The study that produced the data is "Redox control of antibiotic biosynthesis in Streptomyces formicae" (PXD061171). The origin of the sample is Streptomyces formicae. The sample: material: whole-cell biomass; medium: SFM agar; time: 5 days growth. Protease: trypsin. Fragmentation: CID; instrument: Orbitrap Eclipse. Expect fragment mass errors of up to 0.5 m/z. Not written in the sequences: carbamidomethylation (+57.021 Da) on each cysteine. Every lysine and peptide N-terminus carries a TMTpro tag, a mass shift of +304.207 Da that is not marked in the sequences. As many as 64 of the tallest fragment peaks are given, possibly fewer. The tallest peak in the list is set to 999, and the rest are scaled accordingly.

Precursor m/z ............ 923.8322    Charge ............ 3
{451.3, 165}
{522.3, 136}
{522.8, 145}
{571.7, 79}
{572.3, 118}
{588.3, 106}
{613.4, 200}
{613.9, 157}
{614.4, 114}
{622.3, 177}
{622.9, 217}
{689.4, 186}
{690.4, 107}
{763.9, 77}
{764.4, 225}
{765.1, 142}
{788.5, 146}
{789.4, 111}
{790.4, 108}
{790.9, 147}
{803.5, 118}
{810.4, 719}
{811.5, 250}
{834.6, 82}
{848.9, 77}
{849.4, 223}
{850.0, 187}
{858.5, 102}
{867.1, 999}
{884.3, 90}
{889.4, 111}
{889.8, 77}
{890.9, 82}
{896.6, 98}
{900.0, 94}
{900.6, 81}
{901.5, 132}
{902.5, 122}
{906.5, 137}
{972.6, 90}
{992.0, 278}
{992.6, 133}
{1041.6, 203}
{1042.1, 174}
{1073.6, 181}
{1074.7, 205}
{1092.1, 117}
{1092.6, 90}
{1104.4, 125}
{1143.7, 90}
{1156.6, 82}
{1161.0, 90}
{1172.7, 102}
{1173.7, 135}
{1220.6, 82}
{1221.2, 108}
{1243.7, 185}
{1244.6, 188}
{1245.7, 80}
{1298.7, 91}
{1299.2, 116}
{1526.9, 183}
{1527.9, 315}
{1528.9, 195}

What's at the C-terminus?
The residue is arginine (R).

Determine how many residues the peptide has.
The peptide is 24 residues long.

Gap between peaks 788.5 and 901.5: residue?
The residue matching the gap of 113.0 is leucine or isoleucine (L/I), residue mass 113.1.

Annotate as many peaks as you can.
{"y5": 588.3, "y6": 689.4, "y7": 788.5, "y8": 901.5, "y8^2": 451.3, "y9": 972.6, "y10": 1073.6, "y11": 1172.7, "y15": 1526.9, "y15^2": 763.9, "b3": 613.4, "b7^2": 522.3, "b8^2": 571.7, "b9": 1243.7, "b9^2": 622.3, "b14^2": 849.4, "b18^2": 1041.6, "b20^2": 1156.6, "b23^2": 1298.7, "y6 13C": 690.4}

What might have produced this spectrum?
GHNPAFDVTPGSLVTALVTEQGVR, very high

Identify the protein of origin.
Methylthioribose-1-phosphate isomerase (mtnA, A0A291Q4R3), residues 316 to 339.

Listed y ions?
y5, y6, y7, y8, y9, y10, y11 and y15.

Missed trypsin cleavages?
It has none.